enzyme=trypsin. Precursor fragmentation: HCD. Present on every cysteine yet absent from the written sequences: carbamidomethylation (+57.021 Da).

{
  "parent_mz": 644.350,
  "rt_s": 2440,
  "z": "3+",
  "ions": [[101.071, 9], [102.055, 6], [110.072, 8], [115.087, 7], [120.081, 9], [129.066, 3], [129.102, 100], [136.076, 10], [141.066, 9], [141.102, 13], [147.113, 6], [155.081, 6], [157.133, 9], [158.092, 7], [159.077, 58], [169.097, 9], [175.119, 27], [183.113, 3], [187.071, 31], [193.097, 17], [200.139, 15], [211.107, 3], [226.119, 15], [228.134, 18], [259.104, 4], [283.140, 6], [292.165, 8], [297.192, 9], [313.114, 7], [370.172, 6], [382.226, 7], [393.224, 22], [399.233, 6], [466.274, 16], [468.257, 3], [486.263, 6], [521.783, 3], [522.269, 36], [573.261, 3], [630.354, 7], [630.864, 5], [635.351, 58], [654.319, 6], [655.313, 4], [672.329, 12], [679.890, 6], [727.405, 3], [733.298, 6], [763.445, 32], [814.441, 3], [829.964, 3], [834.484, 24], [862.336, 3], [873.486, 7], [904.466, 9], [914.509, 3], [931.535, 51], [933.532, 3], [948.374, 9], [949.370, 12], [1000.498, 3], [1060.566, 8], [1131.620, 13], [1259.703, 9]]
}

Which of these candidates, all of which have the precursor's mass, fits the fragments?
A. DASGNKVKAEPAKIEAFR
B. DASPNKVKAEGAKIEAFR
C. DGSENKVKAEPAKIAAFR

Best fit: A

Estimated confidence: 99%
Fragment annotation:
175.119 → y1+ +R
393.224 → y3+ +AF
522.269 → y4+ +E
635.351 → y5+ +I
763.445 → y6+ +K
382.226 → y6++
834.484 → y7+ +A
931.535 → y8+ +P
466.274 → y8++
1060.566 → y9+ +E
1131.620 → y10+ +A
1259.703 → y11+ +K
630.354 → y11++
679.890 → y12++ +V
187.071 → b2+ +DA
573.261 → b6+
672.329 → b7+ +V
1000.498 → b10+ +KAE
158.092 → y1-NH3+
914.509 → y8-NH3+
521.783 → y9-H2O++
313.114 → b4-H2O+
654.319 → b7-H2O+
655.313 → b7-NH3+
159.077 → a2+
141.102 → internal-PA-CO
169.097 → internal-PA
200.139 → internal-KA
259.104 → internal-SGN
297.192 → internal-PAK
399.233 → internal-GNKV
102.055 → imm(E)
120.081 → imm(F)